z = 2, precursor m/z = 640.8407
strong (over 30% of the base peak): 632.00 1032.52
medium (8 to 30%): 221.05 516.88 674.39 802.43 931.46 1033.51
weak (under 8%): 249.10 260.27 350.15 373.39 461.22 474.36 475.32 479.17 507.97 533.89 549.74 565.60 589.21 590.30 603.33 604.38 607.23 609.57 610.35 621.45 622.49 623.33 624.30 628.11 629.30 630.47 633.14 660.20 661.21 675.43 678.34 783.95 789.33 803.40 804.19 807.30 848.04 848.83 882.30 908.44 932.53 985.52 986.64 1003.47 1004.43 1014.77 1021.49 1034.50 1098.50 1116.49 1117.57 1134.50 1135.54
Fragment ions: y4 = 474.36; y5 = 603.33; y6 = 674.39; y7 = 802.43; y8 = 931.46; y9 = 1032.52; y9(2+) = 516.88; b2 = 249.10; b3 = 350.15; b5 = 607.23; b7 = 807.30; b9 = 1021.49; b10 = 1134.50; b4-H2O = 461.22; b9-H2O = 1003.47; b10-H2O = 1116.49; a2 = 221.05; p-H2O(2+) = 632.00; y4 iso1 = 475.32; y5 iso1 = 604.38; y6 iso1 = 675.43; y7 iso1 = 803.40; y8 iso1 = 932.53; y9 iso1 = 1033.51; b10 iso1 = 1135.54
Best hit: TFTEQAETILK, probability 0.99
PTMs: none | Error: +0.7 ppm | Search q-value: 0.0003 | Measured neutral mass: 1279.667 Da | Order taken from the database: T1-F2, T8-I9

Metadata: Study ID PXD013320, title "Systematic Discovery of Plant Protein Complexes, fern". Derived from Ceratopteris richardii. Recorded for this sample: run type: fraction series; material: frond extract; extract: native extract, size exclusion chromatography. The peptides result from digestion with trypsin. For these measurements the instrument was Orbitrap Fusion. Fragments were measured at unit resolution, so match them within 0.5 m/z.